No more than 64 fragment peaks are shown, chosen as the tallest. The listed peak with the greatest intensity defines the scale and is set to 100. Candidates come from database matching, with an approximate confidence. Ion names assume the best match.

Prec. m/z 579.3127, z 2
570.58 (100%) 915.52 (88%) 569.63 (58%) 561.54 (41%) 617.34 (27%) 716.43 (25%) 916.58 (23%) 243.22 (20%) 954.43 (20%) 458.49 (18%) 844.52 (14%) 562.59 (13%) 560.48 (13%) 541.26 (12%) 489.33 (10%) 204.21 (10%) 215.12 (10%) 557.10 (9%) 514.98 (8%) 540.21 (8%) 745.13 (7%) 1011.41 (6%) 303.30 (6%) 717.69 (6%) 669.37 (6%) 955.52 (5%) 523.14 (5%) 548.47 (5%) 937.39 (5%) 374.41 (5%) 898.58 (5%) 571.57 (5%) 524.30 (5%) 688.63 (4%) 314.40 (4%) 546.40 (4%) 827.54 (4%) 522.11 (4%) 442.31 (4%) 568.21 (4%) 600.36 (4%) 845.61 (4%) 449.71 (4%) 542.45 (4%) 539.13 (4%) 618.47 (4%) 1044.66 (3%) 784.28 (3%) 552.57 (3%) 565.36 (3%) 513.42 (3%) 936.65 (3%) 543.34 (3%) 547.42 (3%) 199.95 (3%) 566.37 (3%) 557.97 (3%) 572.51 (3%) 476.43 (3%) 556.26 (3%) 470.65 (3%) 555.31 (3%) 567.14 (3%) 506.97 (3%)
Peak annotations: y(2) +GK at 204.21, y(3) +V at 303.30, y(4) +A at 374.41, y(5) +D at 489.33, y(6) +Q at 617.34, y(7) +V at 716.43, y(8) +Q at 844.52, y(9) +A at 915.52, y(9)^2+ at 458.49, y(10) +E at 1044.66, b(2) +IE at 243.22, b(4) +AQ at 442.31, b(5) +V at 541.26, b(6) +Q at 669.37, b(9) +DAV at 954.43, y(6)-17 at 600.36, y(9)-17 at 898.58, a(2) at 215.12, precursor-18^2+ at 570.58, b(5) iso1 at 542.45, y(6) iso1 at 618.47, y(8) iso1 at 845.61, y(9) iso1 at 916.58, b(9) iso1 at 955.52
Proposed sequence: IEAQVQDAVGK [very high, 99%]
Mods: none | Formula: C49H84N14O18 | Calculated mass: 1156.6088 Da | Precursor mass error: +1.8 ppm | Explained intensity: 61% | Backbone bonds with an ion: 9 of 10 | Order not shown by the fragments: G10-K11

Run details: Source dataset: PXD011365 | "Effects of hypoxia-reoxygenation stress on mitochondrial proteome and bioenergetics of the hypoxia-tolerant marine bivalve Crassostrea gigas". The biological material was derived from Magallana gigas. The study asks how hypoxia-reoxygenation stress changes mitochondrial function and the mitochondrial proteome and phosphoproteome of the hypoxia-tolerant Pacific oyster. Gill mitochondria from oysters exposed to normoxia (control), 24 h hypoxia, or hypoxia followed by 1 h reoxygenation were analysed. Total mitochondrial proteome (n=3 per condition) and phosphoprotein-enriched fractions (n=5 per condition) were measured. Experimental condition: material: gill mitochondria. The sample was digested using trypsin. Tandem mass spectra were obtained by CID. The fragment scans are low resolution (about ±0.5 m/z).